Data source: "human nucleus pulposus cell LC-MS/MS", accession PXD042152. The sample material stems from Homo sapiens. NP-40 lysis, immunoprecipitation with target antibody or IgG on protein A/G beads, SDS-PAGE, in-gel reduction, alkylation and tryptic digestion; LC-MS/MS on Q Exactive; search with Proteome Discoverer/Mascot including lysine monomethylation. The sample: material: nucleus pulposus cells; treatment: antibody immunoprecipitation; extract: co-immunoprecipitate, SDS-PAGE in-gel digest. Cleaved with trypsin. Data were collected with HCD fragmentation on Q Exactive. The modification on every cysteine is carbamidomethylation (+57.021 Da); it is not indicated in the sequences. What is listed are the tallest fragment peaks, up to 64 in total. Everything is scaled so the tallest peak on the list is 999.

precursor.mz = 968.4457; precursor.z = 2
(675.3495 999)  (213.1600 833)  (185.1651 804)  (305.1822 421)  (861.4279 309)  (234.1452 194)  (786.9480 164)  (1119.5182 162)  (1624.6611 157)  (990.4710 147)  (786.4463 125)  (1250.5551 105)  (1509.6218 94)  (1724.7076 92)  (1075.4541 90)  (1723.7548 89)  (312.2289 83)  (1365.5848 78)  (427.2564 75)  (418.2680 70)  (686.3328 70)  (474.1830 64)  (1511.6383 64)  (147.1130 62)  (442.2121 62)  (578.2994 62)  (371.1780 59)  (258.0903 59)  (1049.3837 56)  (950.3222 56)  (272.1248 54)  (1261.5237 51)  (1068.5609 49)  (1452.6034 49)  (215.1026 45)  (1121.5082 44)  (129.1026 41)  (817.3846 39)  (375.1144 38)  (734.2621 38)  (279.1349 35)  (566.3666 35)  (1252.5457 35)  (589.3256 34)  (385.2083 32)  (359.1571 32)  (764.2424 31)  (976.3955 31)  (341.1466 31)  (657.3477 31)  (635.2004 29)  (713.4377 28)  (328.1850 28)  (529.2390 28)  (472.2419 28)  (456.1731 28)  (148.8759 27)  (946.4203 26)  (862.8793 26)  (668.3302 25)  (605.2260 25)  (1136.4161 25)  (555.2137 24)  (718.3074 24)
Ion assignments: 675.3495 = y6 | 213.1600 = b2 | 185.1651 = a2 | 305.1822 = y3 | 861.4279 = y7 | 234.1452 = y2 | 1119.5182 = y9 | 1624.6611 = y14 | 990.4710 = y8 | 1250.5551 = y10 | 1509.6218 = y13 | 1075.4541 = b10 | 312.2289 = b3 | 1365.5848 = y11 | 427.2564 = b4 | 418.2680 = y4 | 686.3328 = b7 | 147.1130 = y1 | 442.2121 = internal PCIA | 578.2994 = y5 | 371.1780 = internal PCI | 258.0903 = internal PC | 272.1248 = internal VDG | 1452.6034 = y12 | 215.1026 = internal VD | 129.1026 = y1-H2O | 817.3846 = b8 | 375.1144 = internal DGSD | 385.2083 = internal IVDG | 359.1571 = internal VDGS | 657.3477 = y6-H2O | 328.1850 = internal IVD | 946.4203 = b9 | 668.3302 = b7-H2O | 718.3074 = y12-NH3²⁺
Top hit: VIVDGSDMEEWPCIASK, 99%
Modified residues: only the fixed ones
Monoisotopic mass: 1934.8754 Da
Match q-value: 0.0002
Neutral mass: 1934.877 Da
Order not shown by the fragments: V1-I2